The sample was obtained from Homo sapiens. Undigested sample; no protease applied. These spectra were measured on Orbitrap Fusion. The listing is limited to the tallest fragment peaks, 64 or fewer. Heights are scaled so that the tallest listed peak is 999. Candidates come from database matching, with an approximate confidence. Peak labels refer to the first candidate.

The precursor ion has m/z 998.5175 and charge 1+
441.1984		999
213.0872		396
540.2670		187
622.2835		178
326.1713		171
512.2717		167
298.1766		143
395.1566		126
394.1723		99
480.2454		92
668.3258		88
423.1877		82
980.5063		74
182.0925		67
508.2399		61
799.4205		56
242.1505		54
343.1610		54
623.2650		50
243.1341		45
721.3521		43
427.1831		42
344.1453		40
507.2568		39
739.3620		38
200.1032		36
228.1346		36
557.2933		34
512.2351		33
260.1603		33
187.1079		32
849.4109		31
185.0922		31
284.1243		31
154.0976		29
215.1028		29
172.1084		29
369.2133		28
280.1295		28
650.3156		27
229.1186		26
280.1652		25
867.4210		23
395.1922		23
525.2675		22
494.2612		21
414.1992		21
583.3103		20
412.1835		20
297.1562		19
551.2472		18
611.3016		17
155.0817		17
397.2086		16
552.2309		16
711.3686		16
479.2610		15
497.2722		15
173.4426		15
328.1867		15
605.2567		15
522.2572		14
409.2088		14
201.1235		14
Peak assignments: 260.1603 -> y_2 +QL; 799.4205 -> y_7; 200.1032 -> b_2 +QA; 297.1562 -> b_3 +P; 412.1835 -> b_4 +D; 525.2675 -> b_5 +I; 739.3620 -> b_7 +DV; 867.4210 -> b_8 +Q; 242.1505 -> y_2-H2O; 394.1723 -> b_4-H2O; 395.1566 -> b_4-NH3; 507.2568 -> b_5-H2O; 508.2399 -> b_5-NH3; 622.2835 -> b_6-H2O; 623.2650 -> b_6-NH3; 721.3521 -> b_7-H2O; 849.4109 -> b_8-H2O; 172.1084 -> a_2; 497.2722 -> a_5; 711.3686 -> a_7; 980.5063 -> precursor-H2O; 284.1243 -> internal-APD; 326.1713 -> internal-PDI; 328.1867 -> internal-IDV; 343.1610 -> internal-DVQ; 344.1453 -> internal-DID; 397.2086 -> internal-APDI; 441.1984 -> internal-PDID; 540.2670 -> internal-PDIDV; 668.3258 -> internal-PDIDVQ
Interpretation: QAPDIDVQL
Confidence in the match: 0.99
Modified residues: none
Formula: C43H71N11O16
Matched intensity: 62%
From protein: Ribosome biogenesis protein NOP53 (NOP53, Q9NZM5)
Position in protein: 412-420
Neutral mass: 997.510 Da
Stretches of unproven order: Q1-A2, D6-V7